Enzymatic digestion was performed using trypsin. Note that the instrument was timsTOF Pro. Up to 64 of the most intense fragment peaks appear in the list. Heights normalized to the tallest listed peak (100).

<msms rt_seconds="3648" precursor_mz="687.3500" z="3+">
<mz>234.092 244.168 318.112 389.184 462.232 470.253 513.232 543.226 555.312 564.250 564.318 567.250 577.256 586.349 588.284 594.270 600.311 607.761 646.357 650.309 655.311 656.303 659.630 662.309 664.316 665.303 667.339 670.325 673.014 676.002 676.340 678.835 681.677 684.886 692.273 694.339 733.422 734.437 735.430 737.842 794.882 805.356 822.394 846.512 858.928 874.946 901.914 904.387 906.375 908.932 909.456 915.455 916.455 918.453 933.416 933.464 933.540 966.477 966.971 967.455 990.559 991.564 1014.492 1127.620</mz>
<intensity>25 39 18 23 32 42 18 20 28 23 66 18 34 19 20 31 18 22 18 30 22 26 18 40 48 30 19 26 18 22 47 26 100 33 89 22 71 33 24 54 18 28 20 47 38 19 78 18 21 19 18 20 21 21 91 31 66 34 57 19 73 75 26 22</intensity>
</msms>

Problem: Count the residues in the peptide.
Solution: Its length is 18 residues.

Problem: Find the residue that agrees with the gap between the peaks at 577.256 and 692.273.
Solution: A residue mass of 115.027, that of aspartate (D), matches the observed gap of 115.017.

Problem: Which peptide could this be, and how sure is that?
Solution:
* KGEMMDLQHGSLFLQTPK | near certain, 99%

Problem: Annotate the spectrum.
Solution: 244.168 -> y2+, 318.112 -> internal GEM, 555.312 -> y10-H2O++, 564.250 -> b10++, 564.318 -> y10++, 577.256 -> b5+, 586.349 -> y5+, 607.761 -> b11++, 655.311 -> b12-H2O++, 664.316 -> b12++, 681.677 -> p-NH3+++, 684.886 -> y12++, 692.273 -> b6+, 733.422 -> y6+, 737.842 -> b13++, 805.356 -> b7+, 846.512 -> y7+, 908.932 -> b16++, 933.416 -> b8+, 933.540 -> y8+, 966.477 -> y17++, 966.971 -> y17++ isotope, 990.559 -> y9+, 991.564 -> y9+ isotope, 1127.620 -> y10+

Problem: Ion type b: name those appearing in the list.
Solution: b5, b6, b7, b8, b10, b11, b12, b13 and b16.

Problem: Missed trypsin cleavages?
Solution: Number missed: 1, directly after K1.